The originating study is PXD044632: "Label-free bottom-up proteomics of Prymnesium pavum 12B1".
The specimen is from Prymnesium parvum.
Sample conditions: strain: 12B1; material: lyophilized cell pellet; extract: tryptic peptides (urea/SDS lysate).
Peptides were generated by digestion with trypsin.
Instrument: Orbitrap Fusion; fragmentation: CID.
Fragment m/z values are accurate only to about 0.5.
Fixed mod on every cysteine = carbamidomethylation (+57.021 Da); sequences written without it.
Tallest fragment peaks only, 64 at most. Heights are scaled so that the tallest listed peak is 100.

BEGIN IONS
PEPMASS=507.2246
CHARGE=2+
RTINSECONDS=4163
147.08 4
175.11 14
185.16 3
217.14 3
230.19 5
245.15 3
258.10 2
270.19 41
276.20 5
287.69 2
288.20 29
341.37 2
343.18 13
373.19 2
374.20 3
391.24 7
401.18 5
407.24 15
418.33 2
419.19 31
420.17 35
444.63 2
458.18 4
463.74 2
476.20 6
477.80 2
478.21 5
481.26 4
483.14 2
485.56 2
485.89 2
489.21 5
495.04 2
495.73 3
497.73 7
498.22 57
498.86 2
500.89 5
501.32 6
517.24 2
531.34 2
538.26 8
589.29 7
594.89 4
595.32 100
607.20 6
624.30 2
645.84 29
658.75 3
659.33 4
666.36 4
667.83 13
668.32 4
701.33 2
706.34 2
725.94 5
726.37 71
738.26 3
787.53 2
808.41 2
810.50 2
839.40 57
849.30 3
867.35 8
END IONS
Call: SSLMGMMEK (prob. 99%)
PTMs: none
Chemical formula: C40H72N10O14S3
Error: -4.4 ppm
Share of listed intensity explained: 69%
Bonds covered: 8 of 8
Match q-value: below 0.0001
Organism: Prymnesium parvum
Residues the ladder does not order: none
Assigned peaks:
175.11 b(2)+
258.10 y(2)-H2O+
276.20 y(2)+
288.20 b(3)+
391.24 a(4)+
401.18 b(4)-H2O+
407.24 y(3)+
419.19 b(4)+
420.17 y(7)++
458.18 b(5)-H2O+
463.74 y(8)++
476.20 b(5)+
498.22 prec-H2O++
538.26 y(4)+
589.29 b(6)-H2O+
595.32 y(5)+
607.20 b(6)+
726.37 y(6)+
738.26 b(7)+
839.40 y(7)+
849.30 b(8)-H2O+
867.35 b(8)+